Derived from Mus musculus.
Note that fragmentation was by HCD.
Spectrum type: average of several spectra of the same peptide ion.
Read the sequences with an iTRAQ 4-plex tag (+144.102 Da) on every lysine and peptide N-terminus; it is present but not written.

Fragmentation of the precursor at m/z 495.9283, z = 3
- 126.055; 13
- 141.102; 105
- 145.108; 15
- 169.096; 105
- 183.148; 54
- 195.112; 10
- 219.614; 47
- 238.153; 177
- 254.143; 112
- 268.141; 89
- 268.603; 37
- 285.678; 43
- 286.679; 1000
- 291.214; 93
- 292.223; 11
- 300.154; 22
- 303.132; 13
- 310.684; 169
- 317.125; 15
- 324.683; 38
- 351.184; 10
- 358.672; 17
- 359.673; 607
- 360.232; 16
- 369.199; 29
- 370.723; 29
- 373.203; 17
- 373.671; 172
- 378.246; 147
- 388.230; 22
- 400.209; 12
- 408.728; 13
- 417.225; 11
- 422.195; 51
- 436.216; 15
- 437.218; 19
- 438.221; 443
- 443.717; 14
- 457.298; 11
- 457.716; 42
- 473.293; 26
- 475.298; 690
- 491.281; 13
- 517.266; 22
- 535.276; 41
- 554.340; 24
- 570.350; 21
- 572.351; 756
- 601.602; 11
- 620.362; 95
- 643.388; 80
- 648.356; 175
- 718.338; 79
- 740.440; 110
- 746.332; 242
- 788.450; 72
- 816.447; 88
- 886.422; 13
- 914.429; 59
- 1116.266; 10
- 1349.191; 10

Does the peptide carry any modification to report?
Yep: phosphorylation on S3.

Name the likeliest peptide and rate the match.
SHS[Phospho]PLPAPPSK
Conf.: 0.98

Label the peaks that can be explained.
291.214 -> y1+, 378.246 -> y2+, 475.298 -> y3+, 238.153 -> y3++, 572.351 -> y4+, 286.679 -> y4++, 643.388 -> y5+, 740.440 -> y6+, 370.723 -> y6++, 373.203 -> y9+++, 369.199 -> b2+, 268.603 -> b3++, 317.125 -> b4++, 746.332 -> b5+, 373.671 -> b5++, 422.195 -> b6++, 914.429 -> b7+, 457.716 -> b7++, 360.232 -> y2-H2O+, 554.340 -> y4-H2O+, 438.221 -> b3-H3PO4+, 219.614 -> b3-H3PO4++, 535.276 -> b4-H3PO4+, 268.141 -> b4-H3PO4++, 648.356 -> b5-H3PO4+, 324.683 -> b5-H3PO4++, 816.447 -> b7-H3PO4+, 408.728 -> b7-H3PO4++, 718.338 -> a5+, 886.422 -> a7+, 141.102 -> int PA-CO, 169.096 -> int PA, 195.112 -> int PP, 145.108 -> tag ion, 292.223 -> y1+ iso1